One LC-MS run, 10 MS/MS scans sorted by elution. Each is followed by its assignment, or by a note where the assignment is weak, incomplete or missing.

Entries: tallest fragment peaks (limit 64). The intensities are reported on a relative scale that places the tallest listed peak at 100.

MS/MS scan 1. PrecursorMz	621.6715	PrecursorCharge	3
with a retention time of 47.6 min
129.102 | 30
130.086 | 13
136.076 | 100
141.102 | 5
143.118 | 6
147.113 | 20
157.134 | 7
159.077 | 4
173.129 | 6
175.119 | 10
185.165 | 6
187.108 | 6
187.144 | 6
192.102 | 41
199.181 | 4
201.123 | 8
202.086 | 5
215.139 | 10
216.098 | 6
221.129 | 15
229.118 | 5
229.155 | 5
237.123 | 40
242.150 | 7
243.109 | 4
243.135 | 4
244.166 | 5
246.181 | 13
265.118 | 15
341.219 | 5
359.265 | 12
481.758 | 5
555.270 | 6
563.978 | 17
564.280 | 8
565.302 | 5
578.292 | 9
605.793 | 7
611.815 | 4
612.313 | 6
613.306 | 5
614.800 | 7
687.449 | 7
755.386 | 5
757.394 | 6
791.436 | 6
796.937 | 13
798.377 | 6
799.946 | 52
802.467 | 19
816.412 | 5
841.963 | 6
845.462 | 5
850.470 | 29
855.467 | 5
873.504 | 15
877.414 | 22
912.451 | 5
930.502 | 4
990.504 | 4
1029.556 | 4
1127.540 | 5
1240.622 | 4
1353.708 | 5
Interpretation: YTGTRPSNLAN(deam)NTILVK, 80%; alternatively YTGTRPSNLANN(deam)TILVK, 15%
The peaks do not settle the modification site.
Peak assignments (best match): [(129.102, "y1-H2O"), (130.086, "y1-NH3"), (136.076, "Y immonium"), (147.113, "y1"), (159.077, "TG internal"), (187.144, "TI-CO internal"), (215.139, "TI internal"), (216.098, "NT internal"), (229.155, "y2-NH3"), (237.123, "a2"), (246.181, "y2"), (265.118, "b2"), (359.265, "y3"), (791.436, "y15-NH3²⁺"), (799.946, "y15²⁺"), (802.467, "y7"), (841.963, "y16-NH3²⁺"), (850.470, "y16²⁺"), (873.504, "y8"), (877.414, "b8"), (990.504, "b9")]

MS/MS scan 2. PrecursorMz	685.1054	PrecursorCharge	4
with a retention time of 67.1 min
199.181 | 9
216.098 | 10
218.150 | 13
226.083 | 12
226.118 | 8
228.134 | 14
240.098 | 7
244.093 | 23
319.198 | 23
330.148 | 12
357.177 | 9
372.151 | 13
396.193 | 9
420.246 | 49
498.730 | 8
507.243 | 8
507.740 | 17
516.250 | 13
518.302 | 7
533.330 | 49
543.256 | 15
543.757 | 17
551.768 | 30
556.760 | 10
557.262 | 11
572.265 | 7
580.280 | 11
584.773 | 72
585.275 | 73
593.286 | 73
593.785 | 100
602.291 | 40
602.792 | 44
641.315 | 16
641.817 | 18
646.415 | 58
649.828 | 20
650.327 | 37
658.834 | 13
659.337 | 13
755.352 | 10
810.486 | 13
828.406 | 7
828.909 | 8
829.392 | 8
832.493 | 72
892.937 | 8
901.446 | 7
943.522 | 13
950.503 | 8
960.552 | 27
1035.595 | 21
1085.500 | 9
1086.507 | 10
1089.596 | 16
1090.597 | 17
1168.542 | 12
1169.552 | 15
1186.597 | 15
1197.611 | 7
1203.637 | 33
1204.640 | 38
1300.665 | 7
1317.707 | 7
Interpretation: (ac)-M(ox)VSHHNLTTGATLINEQWLLTTAK, 90%
Peak assignments: [(218.150, "y2"), (319.198, "y3"), (357.177, "INE internal"), (372.151, "NEQ internal"), (420.246, "y4"), (533.330, "y5"), (593.286, "b16³⁺"), (646.415, "y6"), (832.493, "y7"), (943.522, "y8-NH3"), (960.552, "y8"), (1089.596, "y9"), (1090.597, "y9 iso1"), (1203.637, "y10"), (1204.640, "y10 iso1")]

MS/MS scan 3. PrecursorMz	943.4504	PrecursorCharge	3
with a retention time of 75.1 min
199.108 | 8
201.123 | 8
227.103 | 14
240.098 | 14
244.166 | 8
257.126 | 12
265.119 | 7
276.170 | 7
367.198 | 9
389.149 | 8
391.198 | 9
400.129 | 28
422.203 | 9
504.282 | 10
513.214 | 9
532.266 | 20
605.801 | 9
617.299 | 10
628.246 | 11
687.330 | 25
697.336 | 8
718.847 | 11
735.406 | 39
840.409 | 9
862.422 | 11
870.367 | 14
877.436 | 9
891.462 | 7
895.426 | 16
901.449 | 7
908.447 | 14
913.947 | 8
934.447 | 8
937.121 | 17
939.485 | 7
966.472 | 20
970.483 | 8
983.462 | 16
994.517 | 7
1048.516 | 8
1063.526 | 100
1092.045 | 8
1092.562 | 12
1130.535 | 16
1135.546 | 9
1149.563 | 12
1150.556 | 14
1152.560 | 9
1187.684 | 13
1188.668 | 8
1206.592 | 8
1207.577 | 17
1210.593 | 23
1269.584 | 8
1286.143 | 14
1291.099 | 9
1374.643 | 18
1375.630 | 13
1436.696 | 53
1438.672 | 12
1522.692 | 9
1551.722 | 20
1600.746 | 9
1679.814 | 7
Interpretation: QQC(cam)LDSGVLFKDPEFPAC(cam)PSALGYK with an M+1 precursor, 90%
Protein: Calpain-8 (CAPN8, A6NHC0) | Position in protein: 37-61
Peak assignments: [(199.108, "PE-CO internal"), (227.103, "PE internal"), (240.098, "b2-NH3"), (257.126, "b2"), (276.170, "FK internal"), (367.198, "y3"), (389.149, "C(cam)LD internal"), (391.198, "FKD internal"), (400.129, "b3-NH3"), (504.282, "LFKD internal"), (513.214, "b4-NH3"), (532.266, "y10²⁺"), (605.801, "y11²⁺"), (628.246, "b5-NH3"), (687.330, "b12-H2O²⁺"), (718.847, "y13²⁺"), (735.406, "y7"), (840.409, "y15²⁺"), (895.426, "y8"), (913.947, "y16²⁺"), (937.121, "precursor-H2O³⁺"), (966.472, "y9"), (970.483, "y17²⁺"), (983.462, "b9-H2O"), (1063.526, "y10"), (1092.045, "y20²⁺"), (1130.535, "b10-H2O"), (1149.563, "y21²⁺"), (1210.593, "y11"), (1374.643, "b12-NH3"), (1436.696, "y13"), (1551.722, "y14"), (1600.746, "b14-NH3"), (1679.814, "y15")]

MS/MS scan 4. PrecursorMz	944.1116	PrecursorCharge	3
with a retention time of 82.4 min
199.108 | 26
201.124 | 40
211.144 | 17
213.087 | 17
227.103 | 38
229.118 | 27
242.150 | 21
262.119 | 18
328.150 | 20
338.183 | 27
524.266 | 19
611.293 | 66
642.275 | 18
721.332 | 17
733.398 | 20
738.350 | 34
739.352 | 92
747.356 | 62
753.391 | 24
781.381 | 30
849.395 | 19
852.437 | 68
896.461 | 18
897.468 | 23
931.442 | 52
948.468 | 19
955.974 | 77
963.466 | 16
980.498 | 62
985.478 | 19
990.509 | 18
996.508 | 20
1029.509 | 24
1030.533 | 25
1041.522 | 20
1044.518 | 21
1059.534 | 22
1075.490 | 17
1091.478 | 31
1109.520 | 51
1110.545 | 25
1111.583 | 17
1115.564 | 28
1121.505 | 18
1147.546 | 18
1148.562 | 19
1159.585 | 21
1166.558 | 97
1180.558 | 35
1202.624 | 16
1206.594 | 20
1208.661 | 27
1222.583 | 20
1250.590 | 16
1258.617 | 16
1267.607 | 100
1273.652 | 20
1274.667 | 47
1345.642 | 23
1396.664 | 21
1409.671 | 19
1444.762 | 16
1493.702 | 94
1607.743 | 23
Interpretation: GAFNFDQETVINPETGEQIQSWYR with an M+1 precursor, 90%
Protein: Dipeptidyl peptidase 3 (DPP3, Q9NY33) | Position in protein: 467-490
Peak assignments: [(199.108, "PE-CO internal"), (201.124, "TV internal"), (227.103, "PE internal"), (242.150, "QI internal"), (262.119, "FN internal"), (328.150, "PET internal"), (338.183, "y2"), (524.266, "y3"), (611.293, "y4"), (642.275, "PETGEQ internal"), (738.350, "y12-H2O²⁺"), (739.352, "y5"), (747.356, "y12²⁺"), (852.437, "y6"), (963.466, "y7-NH3"), (980.498, "y7"), (1091.478, "b10-H2O"), (1166.558, "y9"), (1222.583, "b11"), (1250.590, "y10-NH3"), (1267.607, "y10"), (1396.664, "y11"), (1493.702, "y12"), (1607.743, "y13")]

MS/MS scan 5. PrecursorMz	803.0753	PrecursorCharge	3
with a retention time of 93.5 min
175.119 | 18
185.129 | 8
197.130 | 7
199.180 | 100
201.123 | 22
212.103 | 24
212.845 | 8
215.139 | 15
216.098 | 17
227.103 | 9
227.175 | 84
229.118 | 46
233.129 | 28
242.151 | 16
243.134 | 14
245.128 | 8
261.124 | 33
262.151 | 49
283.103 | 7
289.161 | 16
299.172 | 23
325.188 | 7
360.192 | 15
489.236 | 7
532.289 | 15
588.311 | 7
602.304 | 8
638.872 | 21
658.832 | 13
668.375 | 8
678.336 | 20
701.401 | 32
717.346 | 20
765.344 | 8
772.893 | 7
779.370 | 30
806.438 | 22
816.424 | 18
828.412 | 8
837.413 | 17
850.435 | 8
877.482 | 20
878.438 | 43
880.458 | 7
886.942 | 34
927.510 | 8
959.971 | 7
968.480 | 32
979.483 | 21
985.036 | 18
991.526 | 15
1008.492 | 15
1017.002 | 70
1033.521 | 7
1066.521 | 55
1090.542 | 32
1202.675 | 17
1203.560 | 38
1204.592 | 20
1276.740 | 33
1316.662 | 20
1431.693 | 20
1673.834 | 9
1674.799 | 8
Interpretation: LIFPYVELDLHSYDLGIENR with an M+1 precursor, 90%
Protein: Isocitrate dehydrogenase [NADP] cytoplasmic (IDH1, O75874) | Position in protein: 30-49
Peak assignments: [(175.119, "y1"), (199.180, "a2"), (201.123, "VE-CO internal"), (215.139, "EL-CO internal"), (227.175, "b2"), (229.118, "VE internal"), (233.129, "PY-CO internal"), (243.134, "EL internal"), (245.128, "FP internal"), (261.124, "PY internal"), (289.161, "y2"), (360.192, "PYV internal"), (489.236, "PYVE internal"), (588.311, "y5"), (658.832, "y11²⁺"), (678.336, "y17³⁺"), (701.401, "y6"), (717.346, "PYVELD internal"), (772.893, "y13²⁺"), (816.424, "y7"), (828.412, "y14-H2O²⁺"), (837.413, "y14²⁺"), (878.438, "y15-NH3²⁺"), (886.942, "y15²⁺"), (959.971, "y16-NH3²⁺"), (968.480, "y16²⁺"), (979.483, "y8"), (1008.492, "y17-NH3²⁺"), (1017.002, "y17²⁺"), (1066.521, "y9"), (1090.542, "y18²⁺"), (1203.560, "y10"), (1316.662, "y11"), (1431.693, "y12"), (1673.834, "y14")]

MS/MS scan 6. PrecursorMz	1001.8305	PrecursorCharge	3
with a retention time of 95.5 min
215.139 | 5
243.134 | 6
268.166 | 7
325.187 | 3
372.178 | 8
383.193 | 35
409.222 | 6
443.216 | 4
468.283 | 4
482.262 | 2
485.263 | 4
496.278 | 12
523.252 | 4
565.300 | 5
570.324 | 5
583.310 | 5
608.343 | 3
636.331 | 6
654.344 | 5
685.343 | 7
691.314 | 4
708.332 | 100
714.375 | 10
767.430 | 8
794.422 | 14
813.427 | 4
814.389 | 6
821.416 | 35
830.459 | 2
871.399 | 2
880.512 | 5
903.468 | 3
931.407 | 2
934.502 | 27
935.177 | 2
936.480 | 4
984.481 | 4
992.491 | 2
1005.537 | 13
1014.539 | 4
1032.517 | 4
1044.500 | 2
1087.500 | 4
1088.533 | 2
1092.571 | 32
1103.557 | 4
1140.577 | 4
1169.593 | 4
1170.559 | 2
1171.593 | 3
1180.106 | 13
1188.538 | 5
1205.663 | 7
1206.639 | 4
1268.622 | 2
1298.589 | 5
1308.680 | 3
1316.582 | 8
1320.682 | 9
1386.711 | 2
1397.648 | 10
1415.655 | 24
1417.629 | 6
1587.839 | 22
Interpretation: LEEIAEEGSETQVPGLDISALLPSDFSR with an M+1 precursor, 90%
Protein: Carbonic anhydrase 9 (CA9, Q16790) | Position in protein: 296-323
Peak assignments: [(215.139, "a2"), (243.134, "b2"), (268.166, "PGL internal"), (325.187, "QVP internal"), (372.178, "b3"), (383.193, "PGLD internal"), (409.222, "y3"), (443.216, "EEIA internal"), (485.263, "b4"), (496.278, "PGLDI internal"), (583.310, "PGLDIS internal"), (685.343, "b6"), (691.314, "y6-NH3"), (708.332, "y6"), (794.422, "y15²⁺"), (814.389, "b7"), (821.416, "y7"), (871.399, "b8"), (934.502, "y8"), (1005.537, "y9"), (1092.571, "y10"), (1188.538, "b11"), (1205.663, "y11"), (1298.589, "b12-H2O"), (1316.582, "b12"), (1320.682, "y12"), (1397.648, "b13-H2O"), (1415.655, "b13"), (1587.839, "y15")]

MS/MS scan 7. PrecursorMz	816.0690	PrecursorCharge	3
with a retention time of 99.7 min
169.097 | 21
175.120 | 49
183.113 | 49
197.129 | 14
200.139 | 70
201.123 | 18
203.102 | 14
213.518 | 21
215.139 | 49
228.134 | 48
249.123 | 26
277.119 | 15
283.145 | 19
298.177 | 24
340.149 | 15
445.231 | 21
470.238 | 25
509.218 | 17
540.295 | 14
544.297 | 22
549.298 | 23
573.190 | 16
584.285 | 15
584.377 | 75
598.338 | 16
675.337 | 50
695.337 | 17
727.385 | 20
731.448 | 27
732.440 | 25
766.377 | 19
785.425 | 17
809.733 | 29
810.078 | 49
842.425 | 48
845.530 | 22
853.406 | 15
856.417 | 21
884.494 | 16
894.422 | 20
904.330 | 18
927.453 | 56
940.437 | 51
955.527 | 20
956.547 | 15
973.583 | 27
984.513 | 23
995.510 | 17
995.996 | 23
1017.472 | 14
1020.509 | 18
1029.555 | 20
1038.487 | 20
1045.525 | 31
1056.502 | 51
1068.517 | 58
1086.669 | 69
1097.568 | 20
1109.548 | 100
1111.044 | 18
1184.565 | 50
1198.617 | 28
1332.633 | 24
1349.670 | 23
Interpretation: QVEVFRQN(deam)LFQEAEEFLYR, 60%; alternatively QVEVFRQ(deam)NLFQEAEEFLYR, 30%
The peaks do not settle the modification site.
Protein: Proteasome activator complex subunit 2 (PSME2, Q9UL46) | Position in protein: 16-34
Peak assignments (best match): [(175.120, "y1"), (200.139, "a2"), (228.134, "b2"), (340.149, "b3-NH3"), (549.298, "b9-H2O²⁺"), (598.338, "y4"), (727.385, "y5"), (810.078, "precursor-H2O³⁺"), (856.417, "y6"), (927.453, "y7"), (995.996, "y15²⁺"), (1038.487, "y8-H2O"), (1045.525, "y16²⁺"), (1056.502, "y8"), (1097.568, "b9-H2O"), (1184.565, "y9")]

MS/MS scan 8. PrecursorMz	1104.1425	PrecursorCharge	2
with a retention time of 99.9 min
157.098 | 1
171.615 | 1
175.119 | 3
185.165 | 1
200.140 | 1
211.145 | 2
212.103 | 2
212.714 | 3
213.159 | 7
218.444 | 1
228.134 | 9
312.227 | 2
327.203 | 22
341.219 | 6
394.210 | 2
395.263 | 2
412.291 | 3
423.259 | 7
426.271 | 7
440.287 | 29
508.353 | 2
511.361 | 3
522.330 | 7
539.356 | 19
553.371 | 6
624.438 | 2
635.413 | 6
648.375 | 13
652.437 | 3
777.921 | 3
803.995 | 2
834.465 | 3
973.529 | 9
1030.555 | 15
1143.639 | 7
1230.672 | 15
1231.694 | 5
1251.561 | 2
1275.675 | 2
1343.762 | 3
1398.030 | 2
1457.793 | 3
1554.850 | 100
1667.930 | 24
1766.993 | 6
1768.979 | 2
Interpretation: VLNLVLPNLSLGPIDSSVLSR with an M+1 precursor, 90%
Protein: Monoglyceride lipase (MGLL, Q99685) | Position in protein: 166-186
Peak assignments: [(175.119, "y1"), (185.165, "a2"), (200.140, "LN-CO internal"), (211.145, "LP internal"), (212.103, "PN internal"), (213.159, "b2"), (228.134, "LN internal"), (327.203, "b3"), (341.219, "LNL internal"), (412.291, "a4"), (423.259, "b4-NH3"), (440.287, "b4"), (511.361, "a5"), (522.330, "b5-NH3"), (539.356, "b5"), (635.413, "b6-NH3"), (648.375, "y6"), (652.437, "b6"), (777.921, "y15²⁺"), (834.465, "y16²⁺"), (973.529, "y9"), (1030.555, "y10"), (1143.639, "y11"), (1230.672, "y12"), (1343.762, "y13"), (1457.793, "y14"), (1554.850, "y15"), (1667.930, "y16"), (1766.993, "y17")]

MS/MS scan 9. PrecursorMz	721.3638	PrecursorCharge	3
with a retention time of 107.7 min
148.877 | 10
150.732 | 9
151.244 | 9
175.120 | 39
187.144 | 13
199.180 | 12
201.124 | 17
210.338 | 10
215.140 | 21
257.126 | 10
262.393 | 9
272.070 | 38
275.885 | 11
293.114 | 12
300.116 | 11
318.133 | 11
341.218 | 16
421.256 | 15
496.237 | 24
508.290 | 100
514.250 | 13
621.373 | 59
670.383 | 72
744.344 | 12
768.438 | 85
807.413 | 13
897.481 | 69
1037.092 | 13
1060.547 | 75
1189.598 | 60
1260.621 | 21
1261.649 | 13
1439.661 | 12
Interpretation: ESTITLQQAEYEFLSFVR with an M+1 precursor, 85%
Protein: Oligoribonuclease, mitochondrial (REXO2, Q9Y3B8) | Position in protein: 112-129
Peak assignments: [(175.120, "y1"), (187.144, "TI-CO internal"), (201.124, "LS internal"), (215.140, "TI internal"), (257.126, "QQ internal"), (293.114, "EY internal"), (300.116, "b3-H2O"), (318.133, "b3"), (421.256, "y3"), (508.290, "y4"), (514.250, "b5-H2O"), (621.373, "y5"), (768.438, "y6"), (897.481, "y7"), (1060.547, "y8"), (1189.598, "y9"), (1260.621, "y10")]

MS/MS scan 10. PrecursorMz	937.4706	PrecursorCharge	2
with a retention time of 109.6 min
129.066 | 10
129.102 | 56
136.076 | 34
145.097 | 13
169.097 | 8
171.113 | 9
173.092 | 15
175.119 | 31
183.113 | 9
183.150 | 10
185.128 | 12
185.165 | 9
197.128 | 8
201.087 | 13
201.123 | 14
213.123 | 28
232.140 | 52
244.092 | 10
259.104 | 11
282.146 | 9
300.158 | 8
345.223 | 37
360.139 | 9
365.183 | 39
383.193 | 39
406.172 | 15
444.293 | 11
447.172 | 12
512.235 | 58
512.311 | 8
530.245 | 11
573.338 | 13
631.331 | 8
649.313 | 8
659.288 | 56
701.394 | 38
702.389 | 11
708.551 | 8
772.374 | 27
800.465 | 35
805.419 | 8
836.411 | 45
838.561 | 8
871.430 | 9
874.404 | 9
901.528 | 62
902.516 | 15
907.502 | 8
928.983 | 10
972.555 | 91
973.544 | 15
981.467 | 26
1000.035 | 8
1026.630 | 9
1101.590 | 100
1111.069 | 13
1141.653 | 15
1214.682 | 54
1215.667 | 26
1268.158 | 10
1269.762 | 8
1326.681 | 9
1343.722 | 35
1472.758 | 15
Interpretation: (carb)-AVSTEELEATVQEVLGR, 90%
Protein: Small integral membrane protein 22 (SMIM22, K7EJ46) | Position in protein: 2-18
Peak assignments: [(145.097, "AT-CO internal"), (171.113, "LG internal"), (173.092, "AT internal"), (175.119, "y1"), (183.113, "TV-H2O internal"), (201.087, "EA internal"), (201.123, "TV internal"), (232.140, "y2"), (345.223, "y3"), (360.139, "TEE internal"), (444.293, "y4"), (447.172, "STEE internal"), (573.338, "y5"), (701.394, "y6"), (800.465, "y7"), (972.555, "y9"), (1101.590, "y10"), (1214.682, "y11"), (1326.681, "y12-NH3"), (1343.722, "y12"), (1472.758, "y13")]

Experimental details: The specimen is from Homo sapiens. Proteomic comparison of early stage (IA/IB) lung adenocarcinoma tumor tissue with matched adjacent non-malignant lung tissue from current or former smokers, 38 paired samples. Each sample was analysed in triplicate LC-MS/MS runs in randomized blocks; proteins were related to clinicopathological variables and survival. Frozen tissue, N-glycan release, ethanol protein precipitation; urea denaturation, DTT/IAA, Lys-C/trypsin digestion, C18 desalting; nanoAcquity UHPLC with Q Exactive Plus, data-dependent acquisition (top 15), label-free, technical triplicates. Conditions of this sample: material: lung tissue; clinical group: lung adenocarcinoma tumor; method: nanoLC-MS/MS, Q Exactive Plus, data-dependent, label-free. Digested with trypsin. Fragmentation by HCD.